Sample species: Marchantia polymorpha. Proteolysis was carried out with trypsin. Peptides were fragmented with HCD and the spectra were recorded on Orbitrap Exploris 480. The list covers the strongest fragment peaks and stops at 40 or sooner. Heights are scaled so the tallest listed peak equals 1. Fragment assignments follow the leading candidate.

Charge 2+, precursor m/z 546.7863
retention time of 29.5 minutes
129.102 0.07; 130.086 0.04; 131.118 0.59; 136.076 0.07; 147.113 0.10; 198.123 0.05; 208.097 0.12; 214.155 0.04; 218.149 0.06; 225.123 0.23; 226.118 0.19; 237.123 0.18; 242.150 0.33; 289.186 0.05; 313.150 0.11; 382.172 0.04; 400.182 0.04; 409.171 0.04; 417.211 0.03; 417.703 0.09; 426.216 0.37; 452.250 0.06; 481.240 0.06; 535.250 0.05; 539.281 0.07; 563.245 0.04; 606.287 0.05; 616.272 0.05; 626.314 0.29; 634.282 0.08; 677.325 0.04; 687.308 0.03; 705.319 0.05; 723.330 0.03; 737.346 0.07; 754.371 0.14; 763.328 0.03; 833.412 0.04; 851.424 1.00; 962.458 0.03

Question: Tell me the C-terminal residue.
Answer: That is lysine (K).

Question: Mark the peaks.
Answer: 147.113 y1 | 218.149 y2 | 289.186 y3 | 452.250 y4 | 539.281 y5 | 626.314 y6 | 754.371 y7 | 851.424 y8 | 426.216 y8^2+ | 242.150 b2 | 129.102 y1-H2O | 130.086 y1-NH3 | 737.346 y7-NH3 | 833.412 y8-H2O | 417.211 y8-H2O^2+ | 417.703 y8-NH3^2+ | 962.458 y9-NH3 | 481.240 y9-H2O^2+ | 225.123 b2-NH3 | 214.155 a2 | 198.123 int QP-CO | 226.118 int QP | 313.150 int PQS | 400.182 int PQSS | 409.171 int SSYA | 563.245 int PQSSY | 634.282 int PQSSYA | 136.076 imm(Y)

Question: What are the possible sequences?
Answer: LQPQSSYAAK (confident, 99%)

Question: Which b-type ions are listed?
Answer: b2.